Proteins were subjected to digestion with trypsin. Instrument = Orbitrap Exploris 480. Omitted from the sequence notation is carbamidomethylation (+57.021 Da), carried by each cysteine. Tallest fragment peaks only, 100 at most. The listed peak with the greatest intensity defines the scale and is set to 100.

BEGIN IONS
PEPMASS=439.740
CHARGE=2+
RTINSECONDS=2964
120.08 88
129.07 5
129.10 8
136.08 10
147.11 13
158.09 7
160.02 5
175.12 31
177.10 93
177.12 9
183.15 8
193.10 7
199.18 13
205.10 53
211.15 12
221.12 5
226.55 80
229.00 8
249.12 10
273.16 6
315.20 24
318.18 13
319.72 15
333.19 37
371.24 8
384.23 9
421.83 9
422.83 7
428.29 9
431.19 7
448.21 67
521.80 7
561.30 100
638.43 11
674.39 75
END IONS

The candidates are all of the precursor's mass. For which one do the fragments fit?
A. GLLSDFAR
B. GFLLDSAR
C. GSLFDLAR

B, that is, GFLLDSAR.

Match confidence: 0.99
Assigned peaks:
120.08: immonium F
158.09: y(1)-NH3
175.12: y(1)
177.10: a(2)
205.10: b(2)
318.18: b(3)
333.19: y(3)
431.19: y(4)-NH3
448.21: y(4)
561.30: y(5)
674.39: y(6)